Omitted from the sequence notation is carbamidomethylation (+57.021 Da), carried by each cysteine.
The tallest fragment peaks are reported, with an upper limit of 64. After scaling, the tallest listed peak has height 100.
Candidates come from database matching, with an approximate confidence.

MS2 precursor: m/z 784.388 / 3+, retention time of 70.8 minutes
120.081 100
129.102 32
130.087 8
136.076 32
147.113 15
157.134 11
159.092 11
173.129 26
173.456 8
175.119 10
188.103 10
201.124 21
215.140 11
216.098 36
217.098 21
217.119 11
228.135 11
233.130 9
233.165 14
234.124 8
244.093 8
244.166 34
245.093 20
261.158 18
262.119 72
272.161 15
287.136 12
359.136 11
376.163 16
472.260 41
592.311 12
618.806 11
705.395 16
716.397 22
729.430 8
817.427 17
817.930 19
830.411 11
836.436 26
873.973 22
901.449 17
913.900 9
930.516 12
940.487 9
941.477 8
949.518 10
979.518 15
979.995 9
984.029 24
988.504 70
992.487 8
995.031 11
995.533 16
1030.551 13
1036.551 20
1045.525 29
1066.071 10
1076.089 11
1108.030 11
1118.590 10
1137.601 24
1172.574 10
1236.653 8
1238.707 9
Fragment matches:
120.081  imm F
262.119  b2
988.504  y17^2+
472.260  int. IMLN
244.166  y2
129.102  y1-H2O
136.076  imm Y
1045.525  y18^2+
173.129  int. VT-CO
836.436  y7
1137.601  y10
201.124  int. VT
1036.551  y9
245.093  b2-NH3
705.395  y6
376.163  b3
147.113  y1
592.311  y5
359.136  b3-NH3
228.135  int. QV
949.518  y8
979.995  y17-NH3^2+
234.124  a2
130.087  y1-NH3
Leading candidate: FNNPYVDHQVTSIMLNSFPK - 0.99
Molecular formula: C107H159N27O31S | Share of listed intensity explained: 56% | Bond coverage: 10 of 19 | Neutral mass: 2350.142 Da

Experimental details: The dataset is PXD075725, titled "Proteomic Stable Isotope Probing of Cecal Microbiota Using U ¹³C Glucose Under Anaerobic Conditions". Experimental condition: organism: mouse cecal microbiota; treatment: 100% U-13C glucose labelling; medium: deoxygenated M9 medium with 0.3 g/L sodium thioglycolate; setting: anaerobic incubation. For digestion, trypsin was used. Acquisition details: instrument Orbitrap Fusion Lumos, fragmentation HCD.